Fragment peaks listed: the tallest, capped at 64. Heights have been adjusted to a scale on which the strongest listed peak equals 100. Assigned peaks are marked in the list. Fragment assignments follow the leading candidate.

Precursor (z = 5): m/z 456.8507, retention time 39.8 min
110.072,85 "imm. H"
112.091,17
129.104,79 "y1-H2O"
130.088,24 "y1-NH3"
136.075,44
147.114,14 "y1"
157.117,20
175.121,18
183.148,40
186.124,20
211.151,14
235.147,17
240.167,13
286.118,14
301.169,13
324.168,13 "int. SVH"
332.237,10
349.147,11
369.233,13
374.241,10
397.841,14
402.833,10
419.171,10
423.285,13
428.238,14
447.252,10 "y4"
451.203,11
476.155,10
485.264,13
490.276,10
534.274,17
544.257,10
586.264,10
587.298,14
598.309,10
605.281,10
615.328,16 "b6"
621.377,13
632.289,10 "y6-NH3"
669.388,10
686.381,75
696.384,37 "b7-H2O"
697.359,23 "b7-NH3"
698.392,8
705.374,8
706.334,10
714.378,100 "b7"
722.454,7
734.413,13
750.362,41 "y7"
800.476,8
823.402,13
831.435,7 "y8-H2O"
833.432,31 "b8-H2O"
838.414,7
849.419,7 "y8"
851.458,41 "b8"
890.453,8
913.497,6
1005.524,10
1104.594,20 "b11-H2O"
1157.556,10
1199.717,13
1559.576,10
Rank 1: RVNGTSVHAVTVPLVTDSDGKK
ID confidence: 90%
Elemental formula: C97H166N30O33
Share of listed intensity explained: 45%
Bonds covered: 7 of 21
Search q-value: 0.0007
Organism: Corynebacterium glutamicum

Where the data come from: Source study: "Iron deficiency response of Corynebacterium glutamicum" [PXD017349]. The sample material stems from Corynebacterium glutamicum ATCC 13032. Recorded for this sample: strain: ATCC 13032; genotype: wild type; material: cells; medium: glucose minimal medium; time: late exponential phase; treatment: regular iron; dose: 36 µM iron. Protease used: trypsin. Instrument | TripleTOF 6600.